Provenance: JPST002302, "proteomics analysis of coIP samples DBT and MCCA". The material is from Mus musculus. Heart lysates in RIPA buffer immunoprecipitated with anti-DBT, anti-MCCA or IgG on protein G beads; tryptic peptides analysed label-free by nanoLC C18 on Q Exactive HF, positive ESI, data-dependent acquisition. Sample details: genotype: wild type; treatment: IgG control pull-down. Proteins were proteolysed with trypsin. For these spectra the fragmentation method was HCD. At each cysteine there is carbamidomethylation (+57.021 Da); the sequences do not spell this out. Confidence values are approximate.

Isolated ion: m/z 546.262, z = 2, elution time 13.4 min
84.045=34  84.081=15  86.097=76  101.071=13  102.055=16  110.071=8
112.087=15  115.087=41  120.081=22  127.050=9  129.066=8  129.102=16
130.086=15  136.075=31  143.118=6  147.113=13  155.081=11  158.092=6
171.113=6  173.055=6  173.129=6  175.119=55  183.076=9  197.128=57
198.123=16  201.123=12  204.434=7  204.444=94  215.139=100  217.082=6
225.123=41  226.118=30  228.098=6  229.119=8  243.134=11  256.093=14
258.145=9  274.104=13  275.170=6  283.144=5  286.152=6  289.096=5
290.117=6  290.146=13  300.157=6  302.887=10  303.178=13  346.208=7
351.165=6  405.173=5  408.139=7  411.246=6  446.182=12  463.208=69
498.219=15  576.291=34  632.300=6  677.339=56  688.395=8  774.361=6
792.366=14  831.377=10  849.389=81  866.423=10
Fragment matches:
- y1+, 175.119
- y2+, 303.178
- y3+, 463.208
- y4+, 576.291
- y5+, 677.339
- y6+, 792.366
- y7+, 849.389
- b2+, 243.134
- b3+, 300.157
- y1-NH3+, 158.092
- y2-NH3+, 286.152
- y3-NH3+, 446.182
- y6-H2O+, 774.361
- y7-H2O+, 831.377
- b2-H2O+, 225.123
- b5-H2O+, 498.219
- a1+, 102.055
- a2+, 215.139
- LG-CO internal, 143.118
- LG internal, 171.113
- GD internal, 173.055
- DT internal, 217.082
- GDT-H2O internal, 256.093
- GDT internal, 274.104
- CQ internal, 289.096
- imm. E-H2O, 84.045
- imm. L/I, 86.097
- imm. Q, 101.071
- imm. R-NH3, 112.087
Ranked matches:
* ELGDTLCQR (0.99)
Modifications: only the fixed ones | Explained intensity: 58% | Cleavages seen: 7 of 8 | Measured neutral mass: 1090.509 Da | Residues the ladder does not order: E1-L2